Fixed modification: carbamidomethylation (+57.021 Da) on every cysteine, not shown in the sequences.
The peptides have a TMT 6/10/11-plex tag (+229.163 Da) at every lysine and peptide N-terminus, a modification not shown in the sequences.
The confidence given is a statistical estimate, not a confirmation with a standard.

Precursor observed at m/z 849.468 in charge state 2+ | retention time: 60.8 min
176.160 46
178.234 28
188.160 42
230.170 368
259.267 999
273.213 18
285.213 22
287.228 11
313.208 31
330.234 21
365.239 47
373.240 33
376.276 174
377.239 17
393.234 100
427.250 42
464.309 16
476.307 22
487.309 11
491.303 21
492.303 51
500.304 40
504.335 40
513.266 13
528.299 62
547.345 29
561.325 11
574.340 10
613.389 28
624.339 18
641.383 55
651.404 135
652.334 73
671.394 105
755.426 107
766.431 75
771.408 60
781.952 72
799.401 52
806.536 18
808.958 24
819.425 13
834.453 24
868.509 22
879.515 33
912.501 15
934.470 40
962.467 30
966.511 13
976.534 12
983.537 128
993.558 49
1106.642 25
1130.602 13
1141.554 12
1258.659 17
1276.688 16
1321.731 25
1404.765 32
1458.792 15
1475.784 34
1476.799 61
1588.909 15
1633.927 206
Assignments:
376.28 y1
504.34 y2
651.40 y3
766.43 y4
879.52 y5
993.56 y6
1106.64 y7
1321.73 y9
819.43 b5
487.31 y2-17
976.53 y6-17
427.25 b2-64
528.30 b3-64
641.38 b4-64
755.43 b5-64
868.51 b6-64
983.54 b7-64
1130.60 b8-64
1258.66 b9-64
230.17 cleaved tag
Shortlist:
1) M(ox)NTLNIDFQK (probable, 90%)
Mods: oxidation on M1; Monoisotopic mass: 1696.9224 Da; Matched intensity: 35%; From protein: Uncharacterized isochorismatase family protein YwoC (ywoC, P94573); Position in protein: 2-11; Protein's organism: Bacillus subtilis; Order taken from the database: N2-T3

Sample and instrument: Sample origin: Bacillus subtilis PY79. Spores lysed in 8 M urea, reduced with TCEP, alkylated with chloroacetamide, digested with LysC and trypsin, C18 desalted, TMT10plex labelled, high-pH reversed-phase fractionated into 8 fractions; nano-UPLC C18 with Orbitrap Fusion Lumos HCD data-dependent acquisition. Experimental condition: strain: PY79; material: mature spores; extract: high pH reversed-phase peptide fraction; fraction: 5. For digestion, trypsin was used.